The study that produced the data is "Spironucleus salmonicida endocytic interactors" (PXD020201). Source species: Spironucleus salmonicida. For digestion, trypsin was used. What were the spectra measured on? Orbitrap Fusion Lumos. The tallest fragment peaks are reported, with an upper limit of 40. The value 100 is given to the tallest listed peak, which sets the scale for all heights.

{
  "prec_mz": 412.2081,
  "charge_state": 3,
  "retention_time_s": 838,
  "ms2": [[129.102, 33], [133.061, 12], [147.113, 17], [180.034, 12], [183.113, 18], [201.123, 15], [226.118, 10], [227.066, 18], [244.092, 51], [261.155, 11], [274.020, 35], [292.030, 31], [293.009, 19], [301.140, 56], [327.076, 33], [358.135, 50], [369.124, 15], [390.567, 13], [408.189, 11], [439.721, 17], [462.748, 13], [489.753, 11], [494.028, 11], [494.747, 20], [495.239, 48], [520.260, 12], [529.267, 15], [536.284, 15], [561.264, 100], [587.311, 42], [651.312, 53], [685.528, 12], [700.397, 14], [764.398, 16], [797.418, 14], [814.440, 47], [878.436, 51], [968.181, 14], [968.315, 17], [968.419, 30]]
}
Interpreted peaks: 147.113 = y1, 261.155 = y2, 408.189 = y3, 536.284 = y4, 651.312 = y5, 764.398 = y6, 878.436 = y7, 439.721 = y7++, 561.264 = y9++, 129.102 = y1-H2O, 587.311 = y5-CH4SO, 700.397 = y6-CH4SO, 814.440 = y7-CH4SO, 494.747 = y8-H2O++, 495.239 = y8-NH3++, 529.267 = y9-CH4SO++, 201.123 = a2, 358.135 = int DQN
Peptide: LDQNIDKM[+15.9949]NK
Probability: 0.99
Other candidates: none close
Molecular formula: C50H87N15O19S; Explained intensity: 56%; Bonds covered: 8 of 9; Protein: Uncharacterized protein (SS50377_10375, V6LX24); Location: 256-265; Order taken from the database: D2-Q3